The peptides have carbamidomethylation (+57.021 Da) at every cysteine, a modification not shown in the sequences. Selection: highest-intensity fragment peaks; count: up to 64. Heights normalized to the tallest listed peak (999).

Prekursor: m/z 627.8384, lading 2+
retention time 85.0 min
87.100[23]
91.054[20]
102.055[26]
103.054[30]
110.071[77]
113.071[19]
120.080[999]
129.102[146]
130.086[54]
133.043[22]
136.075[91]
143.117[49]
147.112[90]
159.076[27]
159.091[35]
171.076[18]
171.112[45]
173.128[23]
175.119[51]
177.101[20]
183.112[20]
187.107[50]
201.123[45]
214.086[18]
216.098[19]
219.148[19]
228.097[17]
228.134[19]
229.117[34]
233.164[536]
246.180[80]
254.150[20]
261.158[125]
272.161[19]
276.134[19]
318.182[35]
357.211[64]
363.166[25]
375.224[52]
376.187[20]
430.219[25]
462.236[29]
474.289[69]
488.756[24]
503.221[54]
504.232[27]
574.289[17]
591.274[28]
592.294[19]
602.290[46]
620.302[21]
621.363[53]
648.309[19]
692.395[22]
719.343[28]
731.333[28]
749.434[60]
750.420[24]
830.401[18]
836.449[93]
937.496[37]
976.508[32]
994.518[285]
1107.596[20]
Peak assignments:
147.11  y1 +K
246.18  y2 +V
375.22  y3 +E
474.29  y4 +V
621.36  y5 +F
692.40  y6 +A
836.45  y8 +SG
937.50  y9 +T
994.52  y10 +G
1107.60  y11 +L
261.16  b2 +FL
318.18  b3 +G
129.10  y1-H2O
130.09  y1-NH3
357.21  y3-H2O
976.51  y10-H2O
488.76  y10-H2O++
233.16  a2
143.12  int LG-CO
159.08  int GT
171.11  int LG
201.12  int VE-CO
216.10  int SGA
229.12  int VE
254.15  int LGT-H2O
272.16  int LGT
276.13  int GAF
363.17  int SGAF
376.19  int FVE
102.06  immonium E
120.08  immonium F
First choice: FLGTSGAFVEVK
Assignment confidence: very strong
Lower-ranked matches: n/a
Modified residues: none
Mass error: -2.7 ppm
Bonds covered: 10 of 11
Organism: Mytilus edulis
Measured neutral mass: 1253.662 Da
Residues the ladder does not order: S5-G6

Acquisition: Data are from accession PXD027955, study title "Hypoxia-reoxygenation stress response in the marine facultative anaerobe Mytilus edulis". The biological source of the sample is Mytilus edulis. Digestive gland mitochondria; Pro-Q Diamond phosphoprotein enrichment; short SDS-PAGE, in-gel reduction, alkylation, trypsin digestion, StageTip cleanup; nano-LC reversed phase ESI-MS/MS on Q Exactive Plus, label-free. Recorded for this sample: material: digestive gland mitochondria; extract: phosphoprotein enrichment; treatment: normoxic control. Cleaved with trypsin.